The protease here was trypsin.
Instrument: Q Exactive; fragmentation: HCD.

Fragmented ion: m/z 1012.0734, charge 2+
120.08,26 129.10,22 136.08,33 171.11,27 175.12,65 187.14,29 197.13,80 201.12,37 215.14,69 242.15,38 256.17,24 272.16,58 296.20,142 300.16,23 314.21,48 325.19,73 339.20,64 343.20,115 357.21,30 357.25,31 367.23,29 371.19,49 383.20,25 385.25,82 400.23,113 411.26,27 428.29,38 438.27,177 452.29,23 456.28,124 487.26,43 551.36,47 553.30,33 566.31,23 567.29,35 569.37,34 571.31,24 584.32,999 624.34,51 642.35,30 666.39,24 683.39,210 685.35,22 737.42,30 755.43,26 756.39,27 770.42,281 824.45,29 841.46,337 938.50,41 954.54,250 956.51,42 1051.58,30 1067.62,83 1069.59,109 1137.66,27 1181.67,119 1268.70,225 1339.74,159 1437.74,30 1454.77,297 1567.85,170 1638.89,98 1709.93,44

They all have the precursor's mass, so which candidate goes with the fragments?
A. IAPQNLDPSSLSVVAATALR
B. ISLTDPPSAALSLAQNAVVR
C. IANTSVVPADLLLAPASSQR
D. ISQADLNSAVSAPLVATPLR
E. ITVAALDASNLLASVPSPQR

E
b and y ions matched in the spectrum: 1 for A, 4 for B, 1 for C, 3 for D and 24 for E.

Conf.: 0.90
Labelled peaks: {"y1 +R": 175.12, "y3 +PQ": 400.23, "y4 +S": 487.26, "y5 +P": 584.32, "y6 +V": 683.39, "y7 +S": 770.42, "y8 +A": 841.46, "y9 +L": 954.54, "y10 +L": 1067.62, "y11 +N": 1181.67, "y12 +S": 1268.70, "y13 +A": 1339.74, "y14 +D": 1454.77, "y15 +L": 1567.85, "y16 +A": 1638.89, "y17 +A": 1709.93, "b2 +IT": 215.14, "b3 +V": 314.21, "b4 +A": 385.25, "b5 +A": 456.28, "b6 +L": 569.37, "b8 +DA": 755.43, "b10 +SN": 956.51, "b11 +L": 1069.59, "y3-NH3": 383.20, "y5-H2O": 566.31, "y5-NH3": 567.29, "y14-NH3": 1437.74, "b2-H2O": 197.13, "b3-H2O": 296.20, "b4-H2O": 367.23, "b5-H2O": 438.27, "b6-H2O": 551.36, "b7-H2O": 666.39, "b8-H2O": 737.42, "b9-H2O": 824.45, "b10-H2O": 938.50, "b11-H2O": 1051.58, "a2": 187.14, "a4": 357.25, "a5": 428.29, "int. VA": 171.11, "int. TV": 201.12, "int. VAA": 242.15, "int. AAL": 256.17, "int. TVA": 272.16, "int. ALD": 300.16, "int. TVAA": 343.20, "int. AALD": 371.19}